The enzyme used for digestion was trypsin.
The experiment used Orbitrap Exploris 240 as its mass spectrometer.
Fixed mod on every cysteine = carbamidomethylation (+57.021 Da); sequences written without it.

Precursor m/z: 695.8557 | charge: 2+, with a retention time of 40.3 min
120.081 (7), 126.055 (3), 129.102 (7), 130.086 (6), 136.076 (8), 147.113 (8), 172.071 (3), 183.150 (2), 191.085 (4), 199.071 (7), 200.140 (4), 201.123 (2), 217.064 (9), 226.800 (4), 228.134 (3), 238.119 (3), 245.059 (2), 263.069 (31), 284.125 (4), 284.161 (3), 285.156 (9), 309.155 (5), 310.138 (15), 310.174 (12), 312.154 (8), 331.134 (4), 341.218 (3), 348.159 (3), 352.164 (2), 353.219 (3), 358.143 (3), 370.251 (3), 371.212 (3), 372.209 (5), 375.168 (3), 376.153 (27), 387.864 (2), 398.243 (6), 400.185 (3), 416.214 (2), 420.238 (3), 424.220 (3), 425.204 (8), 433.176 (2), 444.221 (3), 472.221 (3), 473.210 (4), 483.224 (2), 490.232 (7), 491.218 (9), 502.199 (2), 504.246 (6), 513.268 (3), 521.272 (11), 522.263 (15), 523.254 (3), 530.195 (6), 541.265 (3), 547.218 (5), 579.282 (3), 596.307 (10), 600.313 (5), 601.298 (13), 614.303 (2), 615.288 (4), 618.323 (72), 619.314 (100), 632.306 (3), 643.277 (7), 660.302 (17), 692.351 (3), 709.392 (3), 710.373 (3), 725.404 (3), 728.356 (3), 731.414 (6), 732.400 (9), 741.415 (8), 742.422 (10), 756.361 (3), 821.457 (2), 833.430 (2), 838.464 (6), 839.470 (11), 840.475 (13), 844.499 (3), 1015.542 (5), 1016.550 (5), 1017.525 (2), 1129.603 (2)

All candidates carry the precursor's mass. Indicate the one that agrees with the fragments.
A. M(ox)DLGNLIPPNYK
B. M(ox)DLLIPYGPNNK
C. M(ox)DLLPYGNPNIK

Candidate A, M(ox)DLGNLIPPNYK.

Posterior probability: 0.99
What each peak is:
129.102: y1-H2O
130.086: y1-NH3
136.076: imm. Y
147.113: y1
199.071: b2-CH4SO
245.059: b2-H2O
263.069: b2
285.156: int. LGN
309.155: int. PPN
310.174: y2
312.154: b3-CH4SO
341.218: int. NLI
348.159: a3
358.143: b3-H2O
375.168: int. PNY
376.153: b3
398.243: int. LGNL
400.185: int. DLGN
424.220: y3
433.176: b4
472.221: int. PPNY
483.224: b5-CH4SO
504.246: y4-NH3
521.272: y4
530.195: b5-NH3
547.218: b5
596.307: b6-CH4SO
601.298: y5-NH3
618.323: y5
632.306: a6
643.277: b6-NH3
660.302: b6
709.392: b7-CH4SO
731.414: y6
756.361: b7-NH3
844.499: y7